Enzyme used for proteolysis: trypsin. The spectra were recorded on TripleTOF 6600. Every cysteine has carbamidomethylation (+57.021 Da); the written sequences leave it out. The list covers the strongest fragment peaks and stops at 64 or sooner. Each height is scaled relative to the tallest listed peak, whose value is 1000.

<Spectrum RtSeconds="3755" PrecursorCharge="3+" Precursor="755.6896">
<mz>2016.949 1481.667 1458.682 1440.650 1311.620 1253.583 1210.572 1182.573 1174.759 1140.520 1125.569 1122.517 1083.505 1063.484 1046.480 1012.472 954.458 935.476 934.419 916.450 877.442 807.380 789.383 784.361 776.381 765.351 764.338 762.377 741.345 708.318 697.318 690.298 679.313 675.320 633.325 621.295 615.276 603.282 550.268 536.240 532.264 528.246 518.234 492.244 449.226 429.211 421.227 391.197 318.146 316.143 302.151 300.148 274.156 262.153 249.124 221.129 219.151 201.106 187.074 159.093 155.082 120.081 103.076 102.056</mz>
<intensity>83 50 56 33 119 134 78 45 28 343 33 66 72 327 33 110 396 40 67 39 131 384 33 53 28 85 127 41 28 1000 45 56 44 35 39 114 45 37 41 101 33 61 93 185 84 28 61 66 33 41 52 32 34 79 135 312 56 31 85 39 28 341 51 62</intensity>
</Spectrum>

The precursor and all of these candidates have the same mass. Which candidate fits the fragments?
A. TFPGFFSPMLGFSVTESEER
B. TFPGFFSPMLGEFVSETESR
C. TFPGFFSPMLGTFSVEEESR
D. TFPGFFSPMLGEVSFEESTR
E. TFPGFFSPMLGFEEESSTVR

Answer: B, TFPGFFSPMLGEFVSETESR.

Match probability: 99%
Peak identities: 102.056 imm E, 120.081 imm F, 155.082 internal-PG, 187.074 internal-GE, 221.129 a2, 249.124 b2, 262.153 y2, 302.151 internal-FPG, 391.197 y3, 492.244 y4, 532.264 b5-H2O, 550.268 b5, 603.282 y5-H2O, 621.295 y5, 675.320 internal-PMLGEF, 679.313 b6-H2O, 690.298 y6-H2O, 708.318 y6, 741.345 y13^2+, 784.361 b7, 789.383 y7-H2O, 807.380 y7, 954.458 y8, 1012.472 b9, 1083.505 y9, 1122.517 y10-H2O, 1125.569 b10, 1140.520 y10, 1182.573 b11, 1253.583 y11, 1311.620 b12, 1440.650 b13-H2O, 1458.682 b13, 2016.949 y18